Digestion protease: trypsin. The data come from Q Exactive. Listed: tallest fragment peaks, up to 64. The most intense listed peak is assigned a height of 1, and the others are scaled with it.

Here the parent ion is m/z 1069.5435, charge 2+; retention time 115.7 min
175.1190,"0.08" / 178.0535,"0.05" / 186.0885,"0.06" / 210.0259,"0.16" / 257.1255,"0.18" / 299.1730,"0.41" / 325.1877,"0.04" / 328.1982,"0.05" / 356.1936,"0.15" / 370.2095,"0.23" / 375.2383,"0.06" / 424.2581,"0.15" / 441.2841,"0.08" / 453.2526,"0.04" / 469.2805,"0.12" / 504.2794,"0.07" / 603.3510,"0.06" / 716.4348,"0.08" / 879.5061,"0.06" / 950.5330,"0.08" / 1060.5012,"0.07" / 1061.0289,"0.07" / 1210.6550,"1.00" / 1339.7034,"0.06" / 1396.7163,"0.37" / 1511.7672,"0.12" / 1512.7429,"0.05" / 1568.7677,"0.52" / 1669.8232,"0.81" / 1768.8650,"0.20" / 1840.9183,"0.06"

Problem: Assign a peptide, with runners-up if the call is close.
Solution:
1) IGQAVTGDGEPYAYLVESIR (prob. 99%)

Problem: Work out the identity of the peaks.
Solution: 1210.6550 (y10); 1669.8232 (y15); 1568.7677 (y14); 299.1730 (b3); 1396.7163 (y12); 370.2095 (b4); 1768.8650 (y16); 257.1255 (internal GQA); 356.1936 (internal GQAV); 469.2805 (b5); 1511.7672 (y13); 716.4348 (y6); 441.2841 (a5); 950.5330 (y8); 175.1190 (y1); 1061.0289 (precursor-NH3^2); 504.2794 (y4); 375.2383 (y3); 186.0885 (internal GQ); 603.3510 (y5); 1339.7034 (y11); 879.5061 (y7)

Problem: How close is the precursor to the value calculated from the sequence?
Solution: The calculated m/z comes out at 1069.5419, for an error of +1.5 ppm.

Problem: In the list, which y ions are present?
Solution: y1, y3, y4, y5, y6, y7, y8, y10, y11, y12, y13, y14, y15 and y16.

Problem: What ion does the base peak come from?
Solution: m/z 1210.6550 is labelled y10, which refers to the last 10 residues (PYAYLVESIR), charge 1+.

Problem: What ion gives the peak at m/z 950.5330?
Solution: The ion y8 gives the peak at m/z 950.5330; it corresponds to the last 8 residues (AYLVESIR), charge 1+.